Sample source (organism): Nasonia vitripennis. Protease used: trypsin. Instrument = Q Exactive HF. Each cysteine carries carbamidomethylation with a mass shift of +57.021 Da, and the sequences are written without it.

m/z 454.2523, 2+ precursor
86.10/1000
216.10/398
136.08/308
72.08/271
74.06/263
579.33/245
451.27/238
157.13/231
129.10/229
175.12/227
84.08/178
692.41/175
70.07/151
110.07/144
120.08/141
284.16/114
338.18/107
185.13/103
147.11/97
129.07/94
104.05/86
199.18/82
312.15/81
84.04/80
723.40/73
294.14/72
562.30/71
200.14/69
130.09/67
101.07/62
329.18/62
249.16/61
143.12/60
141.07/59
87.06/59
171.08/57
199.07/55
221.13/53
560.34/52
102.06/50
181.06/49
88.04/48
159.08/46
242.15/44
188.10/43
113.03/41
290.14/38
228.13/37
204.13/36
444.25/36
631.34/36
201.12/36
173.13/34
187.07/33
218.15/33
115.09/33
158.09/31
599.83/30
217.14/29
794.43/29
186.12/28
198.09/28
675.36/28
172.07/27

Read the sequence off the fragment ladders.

Neutral precursor mass: 906.490 Da, from m/z 454.2523 at charge 2+.

y ions, from the C-terminus, starting at water plus a proton (19.018):
y1 175.12: +156.10 = R
y2 338.18: +163.06 = Y
y3 451.27: +113.09 = L/I
y4 579.33: +128.06 = Q
y5 692.41: +113.08 = L/I
Interval from the last y ion to the full peptide (MH+): 215.09 = a mass that would fit N + T, or Q + S

b ladder (N-terminus first), start = proton (1.007):
b2 216.10: +215.09 = a mass that would fit N + T, or Q + S
b3 329.18: +113.08 = L/I

Combined: [215.09]LQLYR. These steps give only the mass of each gap. L = Leu or Ile.

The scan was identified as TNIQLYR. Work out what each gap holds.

TN accounts for the 215.09 gap (calc. 215.091).
Total: 906.492 Da calculated, 906.490 Da from the precursor.

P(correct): 99%
Annotated peaks: 86.10: imm(L/I); 216.10: b2; 136.08: imm(Y); 74.06: a1; 579.33: y4; 451.27: y3; 175.12: y1; 692.41: y5; 338.18: y2; 312.15: b3-NH3; 84.04: imm(Q-NH3); 562.30: y4-NH3; 200.14: int NI-CO; 101.07: imm(Q); 329.18: b3; 87.06: imm(N); 199.07: b2-NH3; 242.15: int IQ; 188.10: a2; 228.13: int NI; 158.09: y1-NH3; 198.09: b2-H2O